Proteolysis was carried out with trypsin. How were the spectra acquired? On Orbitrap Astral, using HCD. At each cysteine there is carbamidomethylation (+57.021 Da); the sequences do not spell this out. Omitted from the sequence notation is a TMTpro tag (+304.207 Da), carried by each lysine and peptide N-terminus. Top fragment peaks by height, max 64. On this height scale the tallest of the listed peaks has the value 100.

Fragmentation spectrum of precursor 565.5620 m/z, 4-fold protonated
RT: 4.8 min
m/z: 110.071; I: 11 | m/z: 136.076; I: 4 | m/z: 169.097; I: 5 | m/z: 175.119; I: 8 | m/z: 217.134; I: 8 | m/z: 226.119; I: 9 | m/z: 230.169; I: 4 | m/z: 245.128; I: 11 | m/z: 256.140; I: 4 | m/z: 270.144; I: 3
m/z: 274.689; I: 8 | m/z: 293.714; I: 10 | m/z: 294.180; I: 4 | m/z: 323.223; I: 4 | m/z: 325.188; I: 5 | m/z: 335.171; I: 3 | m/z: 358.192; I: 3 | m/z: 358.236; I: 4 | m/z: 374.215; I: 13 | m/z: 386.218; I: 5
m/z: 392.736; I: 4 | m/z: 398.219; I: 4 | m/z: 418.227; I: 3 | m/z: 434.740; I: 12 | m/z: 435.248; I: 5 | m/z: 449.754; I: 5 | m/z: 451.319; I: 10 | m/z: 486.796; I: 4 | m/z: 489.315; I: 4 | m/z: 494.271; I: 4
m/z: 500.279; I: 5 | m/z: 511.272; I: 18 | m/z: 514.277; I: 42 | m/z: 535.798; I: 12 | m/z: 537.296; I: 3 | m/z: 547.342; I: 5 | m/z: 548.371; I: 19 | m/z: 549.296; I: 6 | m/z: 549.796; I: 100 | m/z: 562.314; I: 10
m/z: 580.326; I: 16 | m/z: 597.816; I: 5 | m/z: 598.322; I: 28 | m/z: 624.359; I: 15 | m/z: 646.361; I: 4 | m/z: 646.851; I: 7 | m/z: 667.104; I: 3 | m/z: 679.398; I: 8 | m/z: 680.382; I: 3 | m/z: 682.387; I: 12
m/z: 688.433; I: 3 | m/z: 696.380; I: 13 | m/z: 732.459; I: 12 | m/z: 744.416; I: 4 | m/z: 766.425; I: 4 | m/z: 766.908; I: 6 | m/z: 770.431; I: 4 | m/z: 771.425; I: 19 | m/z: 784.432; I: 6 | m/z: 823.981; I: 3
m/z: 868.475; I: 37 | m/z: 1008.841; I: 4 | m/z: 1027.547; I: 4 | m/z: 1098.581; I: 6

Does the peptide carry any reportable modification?
No, there is none to report.

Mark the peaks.
175.119  y1 +R
374.215  y3 +AQ
511.272  y4 +H
256.140  y4++
624.359  y5 +L
771.425  y6 +F
386.218  y6++
868.475  y7 +P
434.740  y7++
392.736  b4++
449.754  b5++ +N
1027.547  b6 +E
514.277  b6++
1098.581  b7 +A
549.796  b7++
598.322  b8++ +P
646.851  b9++ +P
696.380  b10++ +V
169.097  AP internal
217.134  PF-CO internal
245.128  PF internal
294.180  PPV internal
398.219  FLH internal
110.071  imm. H

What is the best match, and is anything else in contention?
RPPENEAPPVPFLHAQR (99%)

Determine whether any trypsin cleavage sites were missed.
None were missed.

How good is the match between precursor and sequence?
The expected m/z is 565.5634, making the error -2.5 ppm.

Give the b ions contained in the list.
b4, b5, b6, b7, b8, b9 and b10.